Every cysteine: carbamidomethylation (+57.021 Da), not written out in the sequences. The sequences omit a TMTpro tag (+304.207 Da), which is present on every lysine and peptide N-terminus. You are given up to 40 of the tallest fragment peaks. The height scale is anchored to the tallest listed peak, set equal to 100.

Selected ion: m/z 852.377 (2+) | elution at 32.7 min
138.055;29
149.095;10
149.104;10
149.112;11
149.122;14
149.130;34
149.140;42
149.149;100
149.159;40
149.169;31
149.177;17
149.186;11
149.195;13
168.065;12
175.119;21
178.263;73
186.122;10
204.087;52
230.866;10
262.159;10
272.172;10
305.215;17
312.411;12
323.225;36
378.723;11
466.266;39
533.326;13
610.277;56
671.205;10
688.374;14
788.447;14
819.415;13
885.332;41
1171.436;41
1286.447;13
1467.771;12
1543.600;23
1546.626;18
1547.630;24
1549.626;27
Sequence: LDNGDCDQFCR
Estimated probability: 99%
Close rivals: -
PTMs: only the fixed ones
Formula: C62[13C]7H107N19[15N]2O25S2
Calculated mass: 1702.7364 Da
Bond coverage: 5 of 10
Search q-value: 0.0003
Fragment ions:
175.119: y1
610.277: y4
885.332: y6
1171.436: y9
1286.447: y10
533.326: b2
819.415: b5
305.215: cleaved tag

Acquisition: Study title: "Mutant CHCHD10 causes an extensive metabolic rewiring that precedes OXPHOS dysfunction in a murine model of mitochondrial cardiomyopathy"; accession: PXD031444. The sample is from Mus musculus. Sample conditions: material: heart. Digestion protease: trypsin. How were the spectra acquired? On Orbitrap Fusion Lumos, using HCD.